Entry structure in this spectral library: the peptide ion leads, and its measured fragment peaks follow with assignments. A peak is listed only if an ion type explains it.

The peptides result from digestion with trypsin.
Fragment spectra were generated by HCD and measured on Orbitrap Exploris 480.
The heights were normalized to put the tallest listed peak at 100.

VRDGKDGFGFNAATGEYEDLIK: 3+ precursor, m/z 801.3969
120.081 58 imm(F)
129.103 64 y1-H2O
130.087 16 y1-NH3
136.077 19 imm(Y)
147.114 27 y1
177.104 13 b3-H2O^2
242.189 9 y2-H2O
256.179 9 b2
260.200 16 y2
373.285 13 y3
408.143 9 internal YED
488.313 11 y4
531.270 14 b10-H2O^2
540.268 26 b10^2
588.285 9 b11-H2O^2
588.781 13 b11-NH3^2
589.284 14 b11-NH3^2+i
597.294 40 b11^2
617.355 10 y5
623.808 11 b12-H2O^2
624.298 23 b12-NH3^2
632.810 37 b12^2
654.335 18 b6-NH3
659.820 12 b13-NH3^2
668.328 36 b13^2
671.348 21 b6
728.376 10 b7
780.415 19 y6
795.408 28 prec-H2O^3
795.728 36 prec-NH3^3
811.883 12 b16^2
875.449 16 b8
909.454 13 y7
932.470 15 b9
966.482 71 y8
1006.944 11 b19-NH3^2
1015.458 33 b19^2
1051.535 9 a10
1067.531 100 y9
1072.012 16 b20^2
1079.539 17 b10
1138.570 70 y10
1209.612 33 y11
1323.655 24 y12
Confidence in the match: very high, 99%

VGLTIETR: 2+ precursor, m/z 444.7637
102.056 9 imm(E)
129.103 47 a2
143.119 13 internal GL-CO
157.099 13 b2
171.114 11 internal GL
175.120 41 y1
215.141 13 internal LT
276.169 28 y2
386.227 9 y7-H2O^2
405.210 15 y3
518.297 36 y4
619.345 100 y5
732.433 27 y6
771.438 9 y7-H2O
789.451 95 y7
Confidence in the match: very high, 99%

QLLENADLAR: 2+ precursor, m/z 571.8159
101.072 17 a1
175.120 35 y1
214.156 36 a2
224.142 14 b2-H2O
225.124 41 b2-NH3
242.151 100 b2
246.157 11 y2
359.241 17 y3
474.269 10 y4
545.307 17 y5
562.811 68 prec-H2O^2
659.350 42 y6
770.390 12 y7-H2O
788.394 62 y7
Confidence in the match: very high, 99%

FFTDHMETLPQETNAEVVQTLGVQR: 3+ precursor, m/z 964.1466
110.073 14 imm(H)
120.082 19 imm(F)
143.119 20 internal LG-CO
171.115 12 internal LG
175.121 14 y1
187.145 30 internal TL-CO
215.140 21 internal TL
226.120 22 internal PQ
303.180 15 y2
355.163 21 internal PQE
456.210 14 internal PQET
459.271 51 y4
572.356 18 y5
673.403 32 y6
801.459 64 y7
881.893 19 b15^2
900.532 100 y8
999.602 45 y9
1009.409 19 b8
1104.498 42 b9-H2O
1122.503 92 b9
1128.644 37 y10
1414.773 16 y13
Confidence in the match: very high, 99%